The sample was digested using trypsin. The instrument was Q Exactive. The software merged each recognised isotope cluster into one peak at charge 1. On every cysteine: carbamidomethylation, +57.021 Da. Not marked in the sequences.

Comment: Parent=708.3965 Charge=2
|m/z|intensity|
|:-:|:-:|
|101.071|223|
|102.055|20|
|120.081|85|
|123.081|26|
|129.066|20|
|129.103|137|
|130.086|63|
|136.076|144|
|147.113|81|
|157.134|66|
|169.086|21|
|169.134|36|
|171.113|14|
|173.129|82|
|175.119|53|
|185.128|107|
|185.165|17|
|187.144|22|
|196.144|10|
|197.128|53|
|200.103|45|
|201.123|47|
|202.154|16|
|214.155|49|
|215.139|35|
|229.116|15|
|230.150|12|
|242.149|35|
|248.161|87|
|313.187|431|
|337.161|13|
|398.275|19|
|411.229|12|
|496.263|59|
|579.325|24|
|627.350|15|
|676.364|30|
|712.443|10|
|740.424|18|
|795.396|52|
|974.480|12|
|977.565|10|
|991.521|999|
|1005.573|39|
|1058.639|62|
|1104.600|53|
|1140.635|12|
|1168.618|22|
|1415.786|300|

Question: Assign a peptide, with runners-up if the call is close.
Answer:
1. LEDLRIPPAYTK (99%)

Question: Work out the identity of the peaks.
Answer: 102.06 [immonium E], 129.10 [y1-H2O], 130.09 [y1-NH3], 136.08 [immonium Y], 147.11 [y1], 215.14 [a2], 230.15 [y2-H2O], 248.16 [y2], 411.23 [y3], 579.33 [y5], 627.35 [b5], 676.36 [y6], 740.42 [b6], 1005.57 [b9], 1058.64 [y9], 1140.64 [a10], 1168.62 [b10], 1415.79 [prec]

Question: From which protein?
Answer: Ribulose bisphosphate carboxylase large chain (rbcL, O03042), residues 135 to 146; the same sequence is also encoded elsewhere (other genes: 1).

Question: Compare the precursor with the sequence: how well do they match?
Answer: theoretical_mz=708.3983; error=-2.5 ppm.

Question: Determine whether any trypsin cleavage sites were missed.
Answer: Yes; the enzyme missed 1, after R5.

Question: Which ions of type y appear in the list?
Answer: y1, y2, y3, y5, y6 and y9.